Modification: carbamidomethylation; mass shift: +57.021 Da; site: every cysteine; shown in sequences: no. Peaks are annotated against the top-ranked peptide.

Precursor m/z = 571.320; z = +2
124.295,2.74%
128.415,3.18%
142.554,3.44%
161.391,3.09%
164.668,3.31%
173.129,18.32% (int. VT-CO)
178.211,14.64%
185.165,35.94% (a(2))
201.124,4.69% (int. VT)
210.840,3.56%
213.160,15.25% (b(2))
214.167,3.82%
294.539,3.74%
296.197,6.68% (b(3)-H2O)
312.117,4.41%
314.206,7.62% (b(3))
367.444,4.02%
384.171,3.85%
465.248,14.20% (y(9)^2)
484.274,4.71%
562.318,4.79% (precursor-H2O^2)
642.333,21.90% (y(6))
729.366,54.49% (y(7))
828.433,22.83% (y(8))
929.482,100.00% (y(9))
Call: IVTVSSAAHTR
Probability correct: 90%
Calculated monoisotopic mass: 1140.6251 Da
Bond coverage: 4 of 10
Organism: Trichoplusia ni

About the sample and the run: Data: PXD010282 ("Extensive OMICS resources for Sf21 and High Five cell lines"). Organisms in this study: Spodoptera frugiperda and Trichoplusia ni. Conditions of this sample: strain: High Five; material: cells; extract: tryptic peptides, high pH reversed-phase prefractionated; method: MaxQuant Andromeda peak list, HCD FTMS. The proteins had been digested by trypsin. Fragment peaks have been charge-reduced to 1+ wherever their charge could be determined.